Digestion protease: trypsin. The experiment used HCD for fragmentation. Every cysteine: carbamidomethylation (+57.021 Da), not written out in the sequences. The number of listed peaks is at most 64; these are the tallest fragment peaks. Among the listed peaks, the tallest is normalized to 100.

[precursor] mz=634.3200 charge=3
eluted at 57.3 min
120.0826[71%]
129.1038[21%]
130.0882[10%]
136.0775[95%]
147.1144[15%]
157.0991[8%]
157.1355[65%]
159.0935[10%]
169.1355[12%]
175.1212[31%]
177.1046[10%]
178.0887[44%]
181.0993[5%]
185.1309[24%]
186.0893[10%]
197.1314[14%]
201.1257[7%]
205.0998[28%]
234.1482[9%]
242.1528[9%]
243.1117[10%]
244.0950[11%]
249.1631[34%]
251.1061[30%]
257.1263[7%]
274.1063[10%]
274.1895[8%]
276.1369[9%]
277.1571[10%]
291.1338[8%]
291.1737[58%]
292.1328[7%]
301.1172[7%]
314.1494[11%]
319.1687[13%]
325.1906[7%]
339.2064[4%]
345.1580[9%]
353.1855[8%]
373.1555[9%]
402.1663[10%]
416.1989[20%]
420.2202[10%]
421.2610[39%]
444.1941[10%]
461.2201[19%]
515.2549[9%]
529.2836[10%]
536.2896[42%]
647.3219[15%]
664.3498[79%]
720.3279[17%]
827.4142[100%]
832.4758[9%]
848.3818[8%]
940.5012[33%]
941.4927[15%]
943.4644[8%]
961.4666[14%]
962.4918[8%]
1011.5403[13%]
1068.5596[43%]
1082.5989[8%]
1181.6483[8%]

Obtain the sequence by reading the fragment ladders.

Precursor neutral mass is 1899.938 Da (m/z 634.3200, charge state 3+).

y series | from C-terminus | start H2O + H+ (19.018):
y1 175.1212: +156.1034 = R
y2 274.1895: +99.0683 = V
y3 421.2610: +147.0715 = F
y4 536.2896: +115.0286 = D
y5 664.3498: +128.0602 = Q
y6 827.4142: +163.0644 = Y
y7 940.5012: +113.0870 = L/I
y8 1011.5403: +71.0391 = A
y9 1068.5596: +57.0193 = G
y10 1181.6483: +113.0887 = L/I
Gap from the last y ion to MH+: 719.30 = residues left unassigned

b series, read from the N-terminus, beginning at a proton (1.007):
b(n) 319.1687: +318.1614 = residues left unassigned
b(n) 420.2202: +101.0515 = T
b(n) 720.3279: +300.1077 = a gap that may be H + Y, or N + W (this step gives no order)
b(n) 961.4666: +241.1387 = a gap that may be L/I + Q (this step gives no order)

What the steps support is [318.1614 Da]T[300.1077 Da]LGALYQDFVR; they leave the rest open. Each L may be isoleucine.

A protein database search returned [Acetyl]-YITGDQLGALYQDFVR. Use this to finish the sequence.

Gap 318.1614 -> [Acetyl]-YI (318.158)
Gap 300.1077 -> GDQ (300.107)
The whole peptide comes to 1899.937 Da, against 1899.938 measured.

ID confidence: high
Ions assigned: 827.4142 y(6); 136.0775 imm Y; 664.3498 y(5); 120.0826 imm F; 157.1355 int. AL-CO; 291.1737 a(2); 178.0887 a(1); 1068.5596 y(9); 536.2896 y(4); 421.2610 y(3); 249.1631 int. LY-CO; 940.5012 y(7); 175.1212 y(1); 185.1309 int. AL; 720.3279 b(6); 647.3219 y(5)-NH3; 961.4666 b(9); 1011.5403 y(8); 319.1687 b(2); 244.0950 int. DQ; 402.1663 int. TGDQ; 274.1063 int. TGD; 420.2202 b(3); 277.1571 int. LY; 242.1528 int. QL; 274.1895 y(2); 1181.6483 y(10); 943.4644 b(9)-H2O; 292.1328 int. YQ; 301.1172 int. GDQ